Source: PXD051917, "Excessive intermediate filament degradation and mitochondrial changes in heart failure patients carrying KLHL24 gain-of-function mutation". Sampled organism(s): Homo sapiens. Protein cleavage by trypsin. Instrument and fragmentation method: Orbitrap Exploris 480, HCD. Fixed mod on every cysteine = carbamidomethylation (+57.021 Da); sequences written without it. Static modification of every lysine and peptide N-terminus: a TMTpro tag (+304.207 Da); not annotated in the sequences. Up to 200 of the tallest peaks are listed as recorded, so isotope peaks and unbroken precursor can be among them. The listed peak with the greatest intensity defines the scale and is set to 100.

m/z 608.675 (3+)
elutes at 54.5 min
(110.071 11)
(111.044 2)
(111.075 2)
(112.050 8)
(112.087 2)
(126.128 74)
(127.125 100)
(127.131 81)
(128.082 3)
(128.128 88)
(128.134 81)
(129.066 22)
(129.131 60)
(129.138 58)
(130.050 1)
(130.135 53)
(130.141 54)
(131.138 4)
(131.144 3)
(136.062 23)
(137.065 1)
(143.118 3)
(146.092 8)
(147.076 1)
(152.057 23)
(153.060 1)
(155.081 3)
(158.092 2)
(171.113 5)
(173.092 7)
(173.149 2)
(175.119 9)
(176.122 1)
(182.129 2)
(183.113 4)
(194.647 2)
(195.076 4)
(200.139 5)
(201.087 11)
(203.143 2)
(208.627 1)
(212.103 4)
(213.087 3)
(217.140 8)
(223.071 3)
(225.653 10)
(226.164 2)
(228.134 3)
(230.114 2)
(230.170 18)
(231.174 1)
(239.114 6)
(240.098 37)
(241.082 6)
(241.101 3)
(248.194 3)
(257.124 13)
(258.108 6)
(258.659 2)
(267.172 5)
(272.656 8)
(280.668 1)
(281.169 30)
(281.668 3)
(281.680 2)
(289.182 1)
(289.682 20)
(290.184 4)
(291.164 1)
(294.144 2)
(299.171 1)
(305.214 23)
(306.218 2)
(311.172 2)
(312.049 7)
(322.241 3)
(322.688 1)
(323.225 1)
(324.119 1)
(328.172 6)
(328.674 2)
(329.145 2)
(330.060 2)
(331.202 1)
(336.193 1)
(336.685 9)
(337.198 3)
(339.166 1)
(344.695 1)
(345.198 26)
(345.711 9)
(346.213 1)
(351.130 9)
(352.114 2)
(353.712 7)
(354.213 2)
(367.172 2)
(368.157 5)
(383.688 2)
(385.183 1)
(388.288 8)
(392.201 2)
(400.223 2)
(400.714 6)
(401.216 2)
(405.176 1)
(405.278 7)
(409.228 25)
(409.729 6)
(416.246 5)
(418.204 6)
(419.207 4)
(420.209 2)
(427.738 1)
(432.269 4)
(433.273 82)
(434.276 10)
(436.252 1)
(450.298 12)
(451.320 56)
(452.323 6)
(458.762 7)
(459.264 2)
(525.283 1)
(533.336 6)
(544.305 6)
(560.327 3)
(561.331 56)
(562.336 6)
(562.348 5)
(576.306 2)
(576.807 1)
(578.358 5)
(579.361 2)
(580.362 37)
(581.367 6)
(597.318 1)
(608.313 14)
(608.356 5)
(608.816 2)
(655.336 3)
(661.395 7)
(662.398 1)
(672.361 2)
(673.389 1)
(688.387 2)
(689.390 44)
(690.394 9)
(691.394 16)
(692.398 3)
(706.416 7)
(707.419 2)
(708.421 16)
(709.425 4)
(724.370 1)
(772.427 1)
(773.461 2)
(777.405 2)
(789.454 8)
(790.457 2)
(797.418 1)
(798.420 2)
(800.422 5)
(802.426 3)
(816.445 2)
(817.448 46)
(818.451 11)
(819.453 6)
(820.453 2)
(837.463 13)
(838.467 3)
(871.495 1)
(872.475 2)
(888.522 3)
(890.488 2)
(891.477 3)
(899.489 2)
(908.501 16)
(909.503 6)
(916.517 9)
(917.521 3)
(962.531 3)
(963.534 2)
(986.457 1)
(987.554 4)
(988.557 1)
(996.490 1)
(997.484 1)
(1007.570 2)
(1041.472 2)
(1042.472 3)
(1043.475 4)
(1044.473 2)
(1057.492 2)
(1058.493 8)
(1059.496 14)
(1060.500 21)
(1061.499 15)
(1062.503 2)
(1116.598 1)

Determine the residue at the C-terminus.
Lysine (K).

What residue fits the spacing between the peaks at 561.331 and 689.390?
That is a gap of 128.059, so it matches glutamine (Q) (residue mass 128.059).

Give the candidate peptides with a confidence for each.
* QQQQVAEQEK, confident, 99%

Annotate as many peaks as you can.
reporter = 126.13; reporter = 127.13; reporter = 127.13; reporter = 128.13; reporter = 128.13; reporter = 129.13; reporter = 129.14; reporter = 130.14; reporter = 130.14; reporter = 131.14; reporter = 131.14; VA-CO internal = 143.12; VA internal = 171.11; AE-CO internal = 173.09; QV-CO internal = 200.14; AE internal = 201.09; y1(2+) = 226.16; QV internal = 228.13; EQ-CO internal = 230.11; EQ-H2O internal = 240.10; EQ-H2O internal isotope = 241.10; QQ internal = 257.12; EQ internal = 258.11; y2-H2O(2+) = 281.68; QVA internal = 299.17; intact tag = 305.21; intact tag isotope = 306.22; AEQ internal = 329.15; y3-H2O(2+) = 345.71; y3-H2O(2+) isotope = 346.21; QQQ internal = 385.18; a1 = 405.28; b1 = 433.27; b1 isotope = 434.28; y1 = 451.32; y1 isotope = 452.32; a2 = 533.34; b2-NH3 = 544.31; b2 = 561.33; b2 isotope = 562.34; y2-H2O = 562.35; y2 = 580.36; y2 isotope = 581.37; a3 = 661.40; a3 isotope = 662.40; b3-NH3 = 672.36; b3 = 689.39; b3 isotope = 690.39; y3-NH3 = 691.39; y3-NH3 isotope = 692.40; y3 = 708.42; y3 isotope = 709.43; a4 = 789.45; a4 isotope = 790.46; b4-NH3 = 800.42; b4 = 817.45; b4 isotope = 818.45; y4-H2O = 819.45; y4-H2O isotope = 820.45; y4 = 837.46; y4 isotope = 838.47; a5 = 888.52; y5-H2O = 890.49; y5-NH3 = 891.48; b5-NH3 = 899.49; y5 = 908.50; y5 isotope = 909.50; b5 = 916.52; b5 isotope = 917.52; b6 = 987.55; b6 isotope = 988.56; y6 = 1007.57; b7 = 1116.60

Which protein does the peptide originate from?
Apoptosis-stimulating of p53 protein 2 (TP53BP2, Q13625), residues 166 to 175.